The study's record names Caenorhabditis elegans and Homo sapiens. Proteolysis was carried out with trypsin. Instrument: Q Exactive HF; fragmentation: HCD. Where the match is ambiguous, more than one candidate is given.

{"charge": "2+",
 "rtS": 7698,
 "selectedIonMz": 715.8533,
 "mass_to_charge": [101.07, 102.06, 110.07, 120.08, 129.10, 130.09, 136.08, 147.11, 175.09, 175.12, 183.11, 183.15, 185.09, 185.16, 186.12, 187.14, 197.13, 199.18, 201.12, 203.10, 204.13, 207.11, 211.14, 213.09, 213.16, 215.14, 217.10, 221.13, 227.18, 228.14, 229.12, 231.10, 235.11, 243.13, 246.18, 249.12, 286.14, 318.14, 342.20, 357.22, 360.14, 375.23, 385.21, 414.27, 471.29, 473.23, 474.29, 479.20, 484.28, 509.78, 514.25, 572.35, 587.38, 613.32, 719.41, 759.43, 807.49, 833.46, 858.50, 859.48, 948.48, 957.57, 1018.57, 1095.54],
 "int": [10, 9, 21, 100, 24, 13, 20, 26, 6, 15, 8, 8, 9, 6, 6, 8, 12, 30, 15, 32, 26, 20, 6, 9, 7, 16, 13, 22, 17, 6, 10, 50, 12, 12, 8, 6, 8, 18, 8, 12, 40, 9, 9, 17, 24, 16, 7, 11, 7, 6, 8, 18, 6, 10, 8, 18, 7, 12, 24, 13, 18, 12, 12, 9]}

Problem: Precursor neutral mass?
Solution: The expression (m/z − 1.00728) × 2 evaluates to 1429.692 Da.

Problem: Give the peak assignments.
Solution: 120.08: Imm-F, 129.10: y1-H2O, 130.09: y1-NH3, 147.11: y1, 186.12: y2-H2O, 204.13: y2, 207.11: a2, 217.10: b2-H2O, 235.11: b2, 318.14: b3-H2O, 414.27: y4, 471.29: y5, 719.41: y7, 833.46: y8, 948.48: y9, 1095.54: y10

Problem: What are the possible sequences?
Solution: FSTFDNFTGPLGK
Certainty: 99%
Likely co-fragmented peptide: TEELVVGDIVEVK [z=2] - 231.10: b2, 246.18: y2, 360.14: b3, 375.23: y3, 473.23: b4, 474.29: y4, 587.38: y5, 759.43: y7, 858.50: y8